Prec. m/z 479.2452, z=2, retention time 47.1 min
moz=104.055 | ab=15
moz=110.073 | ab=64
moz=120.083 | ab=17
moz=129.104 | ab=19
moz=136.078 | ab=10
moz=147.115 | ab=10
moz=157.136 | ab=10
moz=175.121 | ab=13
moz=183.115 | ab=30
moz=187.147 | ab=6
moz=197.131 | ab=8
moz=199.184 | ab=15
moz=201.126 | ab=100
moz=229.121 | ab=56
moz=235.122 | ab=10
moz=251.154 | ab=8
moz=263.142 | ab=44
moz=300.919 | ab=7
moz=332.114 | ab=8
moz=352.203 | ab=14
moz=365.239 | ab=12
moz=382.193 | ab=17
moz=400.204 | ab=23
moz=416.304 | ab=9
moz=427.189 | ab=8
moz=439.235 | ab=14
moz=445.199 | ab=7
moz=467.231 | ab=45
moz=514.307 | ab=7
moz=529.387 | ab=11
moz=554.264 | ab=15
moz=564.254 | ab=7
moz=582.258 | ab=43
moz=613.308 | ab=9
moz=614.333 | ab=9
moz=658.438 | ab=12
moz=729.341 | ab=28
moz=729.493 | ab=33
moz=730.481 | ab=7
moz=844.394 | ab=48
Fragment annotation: 263.142 (y2), 400.204 (y3), 614.333 (y5), 844.394 (y7), 229.121 (b2), 445.199 (b4), 382.193 (y3-H2O), 427.189 (b4-H2O), 201.126 (a2), 235.122 (HP internal), 251.154 (IH internal), 332.114 (DDT internal), 352.203 (TIH internal), 467.231 (DTIH internal), 110.073 (imm H), 120.083 (imm F)
Possible identities:
  LDDTIHPF (98%)
Modified residues: none
Molecular formula: C44H64N10O14
Monoisotopic mass: 956.4603 Da
Intensity explained: 58%
Order not shown by the fragments: P7-F8

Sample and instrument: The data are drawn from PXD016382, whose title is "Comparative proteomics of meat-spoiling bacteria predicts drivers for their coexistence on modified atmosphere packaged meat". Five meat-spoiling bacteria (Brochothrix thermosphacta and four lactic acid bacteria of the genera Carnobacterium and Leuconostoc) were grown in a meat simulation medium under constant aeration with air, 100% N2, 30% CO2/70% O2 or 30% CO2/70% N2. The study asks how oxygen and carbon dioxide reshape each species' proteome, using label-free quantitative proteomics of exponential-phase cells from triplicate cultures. Sample details: material: bacterial cells; medium: meat simulation medium; time: exponential growth phase. Digestion protease: trypsin. MS instrument: Q Exactive HF-X | fragmentation: HCD.